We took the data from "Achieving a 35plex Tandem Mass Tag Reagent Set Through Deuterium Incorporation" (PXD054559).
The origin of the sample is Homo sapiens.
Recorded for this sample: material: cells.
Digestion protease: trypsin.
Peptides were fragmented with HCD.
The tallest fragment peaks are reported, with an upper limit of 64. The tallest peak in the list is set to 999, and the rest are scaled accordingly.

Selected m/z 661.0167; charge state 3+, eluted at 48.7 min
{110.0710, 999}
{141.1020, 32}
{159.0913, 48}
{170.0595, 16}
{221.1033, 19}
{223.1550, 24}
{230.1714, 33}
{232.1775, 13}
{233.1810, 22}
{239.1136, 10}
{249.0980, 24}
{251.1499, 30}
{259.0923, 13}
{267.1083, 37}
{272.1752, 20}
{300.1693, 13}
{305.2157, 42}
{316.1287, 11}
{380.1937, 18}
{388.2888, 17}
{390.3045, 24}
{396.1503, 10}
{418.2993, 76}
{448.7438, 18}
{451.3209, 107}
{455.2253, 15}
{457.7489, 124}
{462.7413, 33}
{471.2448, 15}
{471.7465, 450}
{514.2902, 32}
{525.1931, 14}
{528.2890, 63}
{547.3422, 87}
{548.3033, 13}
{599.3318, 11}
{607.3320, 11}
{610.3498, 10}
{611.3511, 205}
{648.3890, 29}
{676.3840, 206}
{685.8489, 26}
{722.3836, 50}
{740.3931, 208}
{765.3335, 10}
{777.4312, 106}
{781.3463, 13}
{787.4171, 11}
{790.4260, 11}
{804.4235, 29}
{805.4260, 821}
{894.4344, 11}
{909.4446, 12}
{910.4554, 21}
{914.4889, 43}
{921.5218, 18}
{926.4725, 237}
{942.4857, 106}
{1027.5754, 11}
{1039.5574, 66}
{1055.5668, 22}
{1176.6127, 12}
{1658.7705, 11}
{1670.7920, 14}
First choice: (tmtpro)-IEEEHLWEC(cam)K(tmtpro)
Match probability: 99%
Chemical formula: C76[13C]14H139N17[15N]4O26S | From protein: Zinc finger MYM-type protein 4 (ZMYM4, Q5VZL5) | Residues: 1360-1369 | Residues the ladder does not order: none
Explained peaks:
imm H	110.0710
b4	805.4260
b5++	471.7465
y4	926.4725
y3	740.3931
b3	676.3840
y2	611.3511
y1	451.3209
b5	942.4857
a4	777.4312
b2	547.3422
b1	418.2993
y5	1039.5574
b6++	528.2890
y3-H2O	722.3836
imm W	159.0913
a5	914.4889
cleaved tag	305.2157
internal EH	267.1083
b5-H2O++	462.7413
internal HL	251.1499
a3	648.3890
b8++	685.8489
a1	390.3045
internal EH-H2O	249.0980
internal HL-CO	223.1550
b6	1055.5668
internal LW-CO	272.1752
internal EHL	380.1937
y4-NH3++	455.2253
internal EEEH	525.1931
internal EE	259.0923
internal LW	300.1693
y4-NH3	909.4446
y6	1176.6127
internal WE	316.1287
a6	1027.5754
b4-H2O	787.4171
internal EEH	396.1503
internal EH-CO	239.1136